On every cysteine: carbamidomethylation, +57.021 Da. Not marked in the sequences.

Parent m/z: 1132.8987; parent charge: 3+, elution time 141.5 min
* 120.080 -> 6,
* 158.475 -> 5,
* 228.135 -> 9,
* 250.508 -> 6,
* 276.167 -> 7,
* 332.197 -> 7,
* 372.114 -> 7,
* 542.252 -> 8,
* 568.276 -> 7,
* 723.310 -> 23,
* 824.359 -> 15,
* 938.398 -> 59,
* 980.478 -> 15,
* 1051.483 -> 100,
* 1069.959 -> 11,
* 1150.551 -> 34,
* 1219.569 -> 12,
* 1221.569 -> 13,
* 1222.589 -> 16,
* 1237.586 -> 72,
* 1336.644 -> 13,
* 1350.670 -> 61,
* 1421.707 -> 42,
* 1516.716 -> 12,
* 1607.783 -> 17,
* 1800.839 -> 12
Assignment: IAFFSDEAVQNLVEGGLNAALSVINTGTCETR
Confidence in the match: fairly confident
Could also be: none in contention
Modified residues: only the fixed ones; Molecular formula: C146H234N40O51S; Calculated monoisotopic mass: 3395.6667 Da; Mass error: +2.2 ppm; Matched intensity: 78%; Cleavages seen: 11 of 31; Termini: one end was not made by the enzyme
Ions assigned: 120.080 [imm(F)], 228.135 [int VQ], 276.167 [y2], 332.197 [b3], 723.310 [y6], 824.359 [y7], 938.398 [y8], 980.478 [b9], 1051.483 [y9], 1150.551 [y10], 1219.569 [y11-H2O], 1237.586 [y11], 1350.670 [y12], 1421.707 [y13]

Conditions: The sample under study is from Staphylococcus aureus. Peptides were generated by digestion with trypsin. Acquired on Orbitrap Fusion Lumos.